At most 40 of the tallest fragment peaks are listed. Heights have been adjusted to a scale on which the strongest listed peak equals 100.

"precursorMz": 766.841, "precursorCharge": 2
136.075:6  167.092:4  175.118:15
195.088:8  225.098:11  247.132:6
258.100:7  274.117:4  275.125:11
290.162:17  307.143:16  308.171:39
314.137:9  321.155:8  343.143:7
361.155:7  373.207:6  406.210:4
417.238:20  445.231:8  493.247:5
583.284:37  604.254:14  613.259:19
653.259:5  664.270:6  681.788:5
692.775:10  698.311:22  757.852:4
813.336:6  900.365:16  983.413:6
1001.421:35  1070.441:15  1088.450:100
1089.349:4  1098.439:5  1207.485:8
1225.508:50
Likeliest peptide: IGHHSTSDDSSAYR (prob. 99%)
Modified residues: none | Calculated monoisotopic mass: 1531.6651 Da | Intensity explained: 83% | Organism: Mus musculus | Order not shown by the fragments: I1-G2, S10-Y13
Peaks accounted for:
136.075:6[Y immonium]  167.092:4[int. GH-CO]  175.118:15[y1]
195.088:8[int. GH]  225.098:11[int. HS]  247.132:6[int. HH-CO]
258.100:7[unassigned]  274.117:4[unassigned]  275.125:11[int. HH]
290.162:17[b3-H2O]  307.143:16[unassigned]  308.171:39[b3]
314.137:9[unassigned]  321.155:8[y2-NH3]  343.143:7[unassigned]
361.155:7[unassigned]  373.207:6[unassigned]  406.210:4[unassigned]
417.238:20[a4]  445.231:8[b4]  493.247:5[unassigned]
583.284:37[y5]  604.254:14[y11-H2O++]  613.259:19[y11++]
653.259:5[unassigned]  664.270:6[unassigned]  681.788:5[y12++]
692.775:10[unassigned]  698.311:22[y6]  757.852:4[unassigned]
813.336:6[y7]  900.365:16[y8]  983.413:6[y9-H2O]
1001.421:35[y9]  1070.441:15[y10-H2O]  1088.450:100[y10]
1089.349:4[unassigned]  1098.439:5[unassigned]  1207.485:8[y11-H2O]
1225.508:50[y11]

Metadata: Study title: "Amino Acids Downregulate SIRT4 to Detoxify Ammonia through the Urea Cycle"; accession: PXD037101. The sample was sourced from Mus musculus. Sample conditions: material: liver; extract: carbamyl-lysine peptide immunoenrichment. Proteins were subjected to digestion with trypsin. Peptides were fragmented with HCD and the spectra were recorded on Orbitrap Fusion Lumos.